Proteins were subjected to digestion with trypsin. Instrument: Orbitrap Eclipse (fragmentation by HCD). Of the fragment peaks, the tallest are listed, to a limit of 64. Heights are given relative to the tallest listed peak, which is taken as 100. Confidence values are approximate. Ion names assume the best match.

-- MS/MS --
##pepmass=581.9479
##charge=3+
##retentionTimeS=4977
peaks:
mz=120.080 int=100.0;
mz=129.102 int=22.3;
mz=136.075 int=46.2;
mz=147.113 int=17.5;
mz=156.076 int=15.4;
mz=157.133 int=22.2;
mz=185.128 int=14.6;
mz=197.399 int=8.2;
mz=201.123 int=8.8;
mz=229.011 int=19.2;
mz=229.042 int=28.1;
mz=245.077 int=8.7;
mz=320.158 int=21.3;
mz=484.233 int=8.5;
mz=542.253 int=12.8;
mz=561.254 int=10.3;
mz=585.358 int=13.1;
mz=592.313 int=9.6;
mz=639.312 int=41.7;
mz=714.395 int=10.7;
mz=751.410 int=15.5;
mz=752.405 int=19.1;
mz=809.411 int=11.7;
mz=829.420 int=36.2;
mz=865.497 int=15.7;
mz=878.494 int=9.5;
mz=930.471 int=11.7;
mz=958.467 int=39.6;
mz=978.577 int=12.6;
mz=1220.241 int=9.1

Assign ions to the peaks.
{"120.080": "imm(F)", "639.312": "y6", "958.467": "b8", "829.420": "b7", "320.158": "y6^2", "156.076": "y1", "585.358": "b5", "542.253": "y5", "930.471": "a8", "714.395": "b6", "201.123": "internal LS", "245.077": "internal ED"}

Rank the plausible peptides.
* LRFPAEDEFPDLSAH [0.99]

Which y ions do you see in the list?
y1, y5 and y6.

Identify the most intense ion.
That's imm(F) at m/z 120.080, in other words the immonium ion of phenylalanine.